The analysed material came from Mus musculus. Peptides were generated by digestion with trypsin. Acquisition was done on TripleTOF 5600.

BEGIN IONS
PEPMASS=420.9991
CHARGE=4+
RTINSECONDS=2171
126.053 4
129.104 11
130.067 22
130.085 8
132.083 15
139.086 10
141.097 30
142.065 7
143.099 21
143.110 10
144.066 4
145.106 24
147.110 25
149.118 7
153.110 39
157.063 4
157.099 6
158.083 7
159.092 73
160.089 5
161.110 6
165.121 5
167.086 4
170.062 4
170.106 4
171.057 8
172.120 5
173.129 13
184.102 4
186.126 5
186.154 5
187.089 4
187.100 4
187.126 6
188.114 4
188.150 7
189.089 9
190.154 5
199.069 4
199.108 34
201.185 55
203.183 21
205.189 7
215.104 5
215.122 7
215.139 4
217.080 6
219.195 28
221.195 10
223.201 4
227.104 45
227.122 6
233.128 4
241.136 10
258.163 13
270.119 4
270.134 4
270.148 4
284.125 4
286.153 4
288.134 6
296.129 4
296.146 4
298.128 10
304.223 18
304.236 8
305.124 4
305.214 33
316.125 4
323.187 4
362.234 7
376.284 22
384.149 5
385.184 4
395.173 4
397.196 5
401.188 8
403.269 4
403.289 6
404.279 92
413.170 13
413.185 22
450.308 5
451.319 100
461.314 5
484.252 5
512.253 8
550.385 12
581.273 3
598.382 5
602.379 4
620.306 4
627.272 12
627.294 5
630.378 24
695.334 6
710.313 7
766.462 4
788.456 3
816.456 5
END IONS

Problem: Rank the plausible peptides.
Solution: [iTRAQ8plex]-VPEWVDTVK[iTRAQ8plex], very strong, 99%

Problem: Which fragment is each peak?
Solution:
imm(W) 159.092
tag ion 305.214
a1 376.284
int PEW-H2O 395.173
b1 404.279
int PEW 413.185
y1 451.319
int PEWV 512.253
y2 550.385
a3 602.379
b3 630.378
y4 766.462
b4 816.456

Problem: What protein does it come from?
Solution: Small ribosomal subunit protein eS19 (Rps19, Q9CZX8), residues 30 to 38.

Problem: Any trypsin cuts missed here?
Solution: None present.

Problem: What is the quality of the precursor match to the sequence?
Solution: Since the calculated m/z is 421.0000, the error works out to -2.1 ppm.